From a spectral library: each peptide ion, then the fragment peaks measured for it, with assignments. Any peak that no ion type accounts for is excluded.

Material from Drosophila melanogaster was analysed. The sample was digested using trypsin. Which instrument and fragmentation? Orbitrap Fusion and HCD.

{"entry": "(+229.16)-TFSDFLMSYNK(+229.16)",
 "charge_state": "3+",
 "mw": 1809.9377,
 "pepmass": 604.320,
 "data": {"120.081": [19, "F immonium"],"136.076": [16, "Y immonium"],"191.085": [2, "internal MS-28"],"201.069": [1, "internal MS-18"],"219.080": [2, "internal MS"],"223.108": [12, "internal SY-28"],"230.170": [24, "cleaved tag"],"251.103": [2, "internal SY"],"331.218": [4, "b(1)"],"376.276": [21, "y(1)"],"473.292": [7, "y(2)-17"],"478.287": [4, "b(2)"],"490.319": [49, "y(2)"],"565.319": [4, "b(3)"],"636.356": [2, "y(3)-17"],"653.383": [23, "y(3)"],"662.335": [2, "b(4)-18"],"680.346": [100, "b(4)"],"722.405": [2, "y(4)-18"],"723.385": [2, "y(4)-17"],"740.415": [35, "y(4)"],"799.420": [12, "a(5)"],"827.415": [73, "b(5)"],"853.445": [3, "y(5)-18"],"871.456": [13, "y(5)"],"912.504": [7, "a(6)"],"940.499": [30, "b(6)"],"1071.540": [3, "b(7)"],"1140.561": [4, "b(8)-18"]}}
Assignment confidence: 99%

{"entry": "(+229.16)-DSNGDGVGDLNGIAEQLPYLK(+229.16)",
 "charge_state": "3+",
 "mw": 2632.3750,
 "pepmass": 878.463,
 "data": {"136.076": [12, "Y immonium"],"230.170": [55, "cleaved tag"],"345.197": [34, "b(1)"],"376.275": [46, "y(1)"],"489.359": [29, "y(2)"],"652.423": [14, "y(3)"],"718.321": [23, "b(5)"],"749.476": [100, "y(4)"],"775.342": [22, "b(6)"],"862.560": [12, "y(5)"],"874.411": [21, "b(7)"],"1046.458": [41, "b(9)"],"1159.541": [9, "b(10)"],"1330.607": [17, "b(12)"]}}
Assignment confidence: 99%

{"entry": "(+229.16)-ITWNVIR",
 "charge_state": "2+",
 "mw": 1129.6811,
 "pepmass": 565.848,
 "data": {"158.093": [9, "y(1)-17"],"159.092": [7, "W immonium"],"175.119": [64, "y(1)"],"230.170": [71, "cleaved tag"],"271.177": [15, "y(2)-17"],"288.135": [7, "internal TW"],"288.203": [7, "y(2)"],"315.260": [22, "a(1)"],"343.255": [25, "b(1)"],"402.178": [10, "internal TWN"],"444.303": [28, "b(2)"],"484.289": [8, "y(4)-17"],"501.246": [7, "internal TWNV"],"630.382": [22, "b(3)"],"687.395": [12, "y(5)"],"716.431": [9, "a(4)"],"744.425": [100, "b(4)"],"788.443": [43, "y(6)"],"815.500": [14, "a(5)"],"843.495": [43, "b(5)"],"956.579": [7, "b(6)"]}}
Assignment confidence: 99%

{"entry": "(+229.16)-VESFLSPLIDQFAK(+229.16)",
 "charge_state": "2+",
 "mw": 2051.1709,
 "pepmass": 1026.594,
 "data": {"183.150": [6, "internal PL-28"],"211.145": [8, "internal PL"],"230.171": [100, "cleaved tag"],"244.094": [3, "internal DQ"],"298.177": [5, "internal LSP"],"301.245": [32, "a(1)"],"324.229": [3, "internal PLI"],"329.240": [35, "b(1)"],"376.277": [43, "y(1)"],"430.288": [11, "a(2)"],"439.257": [9, "internal PLID"],"447.315": [32, "y(2)"],"458.283": [42, "b(2)"],"517.321": [10, "a(3)"],"527.306": [5, "b(3)-18"],"545.316": [39, "b(3)"],"594.385": [18, "y(3)"],"664.391": [23, "a(4)"],"674.375": [9, "b(4)-18"],"692.386": [45, "b(4)"],"704.434": [3, "y(4)-18"],"705.416": [10, "y(4)-17"],"722.444": [31, "y(4)"],"777.475": [8, "a(5)"],"805.471": [32, "b(5)"],"837.472": [16, "y(5)"],"864.508": [5, "a(6)"],"874.493": [9, "b(6)-18"],"892.503": [27, "b(6)"],"950.557": [5, "y(6)"],"1102.642": [5, "b(8)"],"1160.696": [10, "y(8)"],"1161.699": [11, "y(8)+i"],"1247.730": [5, "y(9)"],"1248.733": [5, "y(9)+i"],"1330.757": [3, "b(10)"],"1331.760": [4, "b(10)+i"]}}
Assignment confidence: 99%

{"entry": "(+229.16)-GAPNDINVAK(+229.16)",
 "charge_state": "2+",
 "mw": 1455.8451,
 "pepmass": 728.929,
 "data": {"230.170": [73, "cleaved tag"],"259.197": [7, "a(1)"],"287.192": [37, "b(1)"],"327.130": [18, "internal PND"],"330.234": [52, "a(2)"],"358.229": [69, "b(2)"],"376.276": [45, "y(1)"],"440.214": [6, "internal PNDI"],"447.313": [48, "y(2)"],"546.381": [19, "y(3)"],"554.257": [7, "internal PNDIN"],"569.325": [9, "b(4)"],"643.397": [5, "y(4)-17"],"653.326": [6, "internal PNDINV"],"660.424": [38, "y(4)"],"684.352": [100, "b(5)"],"719.925": [5, "parent-18^2"],"720.417": [15, "parent-17^2"],"773.508": [43, "y(5)"],"797.436": [18, "b(6)"],"883.484": [5, "a(7)"],"888.536": [11, "y(6)"],"911.479": [36, "b(7)"],"982.552": [10, "a(8)"],"1002.578": [6, "y(7)"],"1010.547": [20, "b(8)"],"1081.582": [12, "b(9)"],"1099.634": [41, "y(8)"],"1170.668": [5, "y(9)"]}}
Assignment confidence: 99%